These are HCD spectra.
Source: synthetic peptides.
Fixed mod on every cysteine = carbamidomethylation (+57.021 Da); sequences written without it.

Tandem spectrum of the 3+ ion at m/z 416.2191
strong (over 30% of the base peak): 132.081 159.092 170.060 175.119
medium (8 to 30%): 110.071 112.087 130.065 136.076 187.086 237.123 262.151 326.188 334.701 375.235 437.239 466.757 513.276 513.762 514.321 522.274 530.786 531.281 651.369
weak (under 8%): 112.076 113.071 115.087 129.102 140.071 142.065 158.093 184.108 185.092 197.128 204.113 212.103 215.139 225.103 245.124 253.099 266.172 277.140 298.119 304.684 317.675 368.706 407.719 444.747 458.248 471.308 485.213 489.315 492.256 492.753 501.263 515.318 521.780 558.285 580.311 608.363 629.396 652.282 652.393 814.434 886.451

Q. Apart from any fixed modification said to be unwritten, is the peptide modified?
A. The answer is no.

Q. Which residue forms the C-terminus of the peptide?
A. Arginine, symbol R.

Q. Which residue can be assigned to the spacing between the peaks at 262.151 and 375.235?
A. The residue mass of leucine or isoleucine (L/I) is 113.084, which matches the gap of 113.084.

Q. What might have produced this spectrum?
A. WQTYHRISR
Match probability: 0.99

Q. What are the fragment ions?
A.
ion	m/z
H immonium	110.071
R-NH3 immonium	112.087
Y immonium	136.076
y_1-NH3	158.093
W immonium	159.092
y_1	175.119
y_2-NH3	245.124
y_2	262.151
y_4²⁺	266.172
b_2-NH3	298.119
y_5-NH3²⁺	326.188
y_5²⁺	334.701
y_3	375.235
y_6-NH3²⁺	407.719
y_7-NH3²⁺	458.248
y_7²⁺	466.757
y_8-H2O²⁺	521.780
y_8-NH3²⁺	522.274
y_8²⁺	530.786
y_5-NH3	651.369
y_6-NH3	814.434

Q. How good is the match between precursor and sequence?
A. We calculate m/z 416.2195, so the error is -1.0 ppm.

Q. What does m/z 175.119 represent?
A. The ion y_1 gives the peak at m/z 175.119; it corresponds to the last residue (R), charge 1+.

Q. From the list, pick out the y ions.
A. y1, y2, y3, y4, y5, y7 and y8.